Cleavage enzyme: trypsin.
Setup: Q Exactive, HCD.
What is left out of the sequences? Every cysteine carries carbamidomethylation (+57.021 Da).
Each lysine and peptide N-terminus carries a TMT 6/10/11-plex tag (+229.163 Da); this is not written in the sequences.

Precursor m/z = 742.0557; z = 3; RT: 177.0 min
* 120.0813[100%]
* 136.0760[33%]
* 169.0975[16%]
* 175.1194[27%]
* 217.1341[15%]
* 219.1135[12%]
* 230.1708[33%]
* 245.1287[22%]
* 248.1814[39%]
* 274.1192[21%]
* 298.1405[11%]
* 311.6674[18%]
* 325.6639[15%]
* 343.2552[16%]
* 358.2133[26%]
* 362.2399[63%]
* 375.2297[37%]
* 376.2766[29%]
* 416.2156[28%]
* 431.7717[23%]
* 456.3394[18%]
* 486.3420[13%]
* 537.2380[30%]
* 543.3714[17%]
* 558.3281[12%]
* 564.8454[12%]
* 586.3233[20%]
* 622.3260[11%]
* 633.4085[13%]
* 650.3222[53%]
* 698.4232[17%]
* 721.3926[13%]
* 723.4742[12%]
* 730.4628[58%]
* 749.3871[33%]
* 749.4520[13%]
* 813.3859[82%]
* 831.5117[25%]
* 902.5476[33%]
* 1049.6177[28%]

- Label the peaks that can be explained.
  y(1) +R = 175.1194, y(4) +LVV = 486.3420, y(5) +F = 633.4085, y(6) +P = 730.4628, y(7) +T = 831.5117, y(8) +A = 902.5476, y(9) +F = 1049.6177, b(2) +M[Oxidation]C = 537.2380, b(3) +L = 650.3222, b(4) +Y = 813.3859, b(3)-CH4SO = 586.3233, b(4)-CH4SO = 749.3871, a(3) = 622.3260, int(PF-CO) = 217.1341, int(AF) = 219.1135, int(PF) = 245.1287, int(PFL) = 358.2133, F immonium = 120.0813, Y immonium = 136.0760, whole tag = 230.1708

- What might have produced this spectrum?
  M[Oxidation]CLYFGSAFATPFLVVR
Conf.: high
Other candidates: none close